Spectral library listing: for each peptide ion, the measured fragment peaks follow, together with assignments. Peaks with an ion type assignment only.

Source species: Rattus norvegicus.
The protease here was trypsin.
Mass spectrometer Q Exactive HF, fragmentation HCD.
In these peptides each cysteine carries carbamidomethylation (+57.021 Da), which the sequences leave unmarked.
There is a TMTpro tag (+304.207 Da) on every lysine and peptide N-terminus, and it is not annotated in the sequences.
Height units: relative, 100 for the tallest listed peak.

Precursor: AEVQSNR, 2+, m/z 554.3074
158.093 / 33 (y1-NH3),
175.119 / 100 (y1),
272.135 / 23 (y2-NH3),
289.162 / 11 (y2),
305.214 / 18 (cleaved tag),
359.167 / 11 (y3-NH3),
376.193 / 11 (y3),
376.251 / 24 (b1),
477.300 / 10 (a2),
505.294 / 69 (b2),
603.321 / 47 (y5),
604.363 / 26 (b3),
732.422 / 11 (b4)
How sure: high

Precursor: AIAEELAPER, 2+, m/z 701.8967
158.092 / 14 (y1-NH3),
175.119 / 100 (y1),
199.108 / 14 (internal PE-CO),
201.087 / 12 (internal AE),
227.102 / 28 (internal PE),
305.214 / 41 (cleaved tag),
330.129 / 15 (internal AEE),
348.256 / 20 (a1),
376.251 / 58 (b1),
384.187 / 69 (y3-NH3),
401.214 / 41 (y3),
443.214 / 15 (internal IAEE),
455.224 / 14 (y4-NH3),
472.251 / 24 (y4),
489.335 / 29 (b2),
560.373 / 23 (b3),
585.335 / 55 (y5),
689.415 / 25 (b4),
714.378 / 36 (y6),
818.458 / 53 (b5),
914.457 / 17 (y8),
931.541 / 13 (b6),
1027.541 / 17 (y9)
How sure: high

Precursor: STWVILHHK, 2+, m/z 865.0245
247.130 / 3 (internal HH-CO),
275.125 / 13 (internal HH),
288.134 / 3 (internal TW),
305.214 / 25 (cleaved tag),
364.252 / 7 (a1),
392.246 / 23 (b1),
451.320 / 74 (y1),
465.300 / 4 (a2),
475.284 / 5 (b2-H2O),
493.294 / 24 (b2),
570.369 / 5 (y2-H2O),
588.379 / 100 (y2),
651.379 / 24 (a3),
661.362 / 10 (b3-H2O),
679.374 / 46 (b3),
725.438 / 39 (y3),
750.448 / 13 (a4),
778.442 / 80 (b4),
838.522 / 19 (y4),
891.526 / 60 (b5),
951.606 / 12 (y5),
976.614 / 4 (a6),
1004.610 / 31 (b6),
1050.677 / 5 (y6),
1113.676 / 4 (a7),
1141.670 / 8 (b7)
How sure: high